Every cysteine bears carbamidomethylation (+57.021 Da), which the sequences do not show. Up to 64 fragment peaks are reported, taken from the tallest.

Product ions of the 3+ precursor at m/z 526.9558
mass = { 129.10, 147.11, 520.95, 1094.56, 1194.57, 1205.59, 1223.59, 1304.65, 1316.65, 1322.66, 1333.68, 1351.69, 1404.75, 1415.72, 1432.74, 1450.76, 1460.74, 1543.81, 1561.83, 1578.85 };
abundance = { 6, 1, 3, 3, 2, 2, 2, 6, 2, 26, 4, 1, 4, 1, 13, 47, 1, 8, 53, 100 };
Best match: KKVEAQLQELQVK plus a calcium ion in place of two protons (+37.947 Da), site not determined
Confidence: 90%
Taxon: Homo sapiens
Peak assignments: [(129.10, "b2++"), (147.11, "y1+"), (520.95, "p-H2O+++"), (1094.56, "y9+"), (1205.59, "y10-H2O+"), (1223.59, "y10+"), (1304.65, "y11-H2O+"), (1316.65, "b11-NH3+"), (1322.66, "y11+"), (1333.68, "b11+"), (1404.75, "a12+"), (1415.72, "b12-NH3+"), (1432.74, "b12+"), (1450.76, "y12+"), (1578.85, "p+")]

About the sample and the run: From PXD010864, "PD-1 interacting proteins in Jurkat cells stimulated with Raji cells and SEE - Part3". Sample species: Homo sapiens. Experimental condition: strain: Jurkat T cells with Raji B cells; material: cell lysate; extract: Strep-Tactin affinity purification of PD-1 complexes. The proteins underwent trypsin digestion. For these measurements the instrument was Orbitrap Fusion Lumos. Charge deconvolution was applied to those fragments whose charge was readable.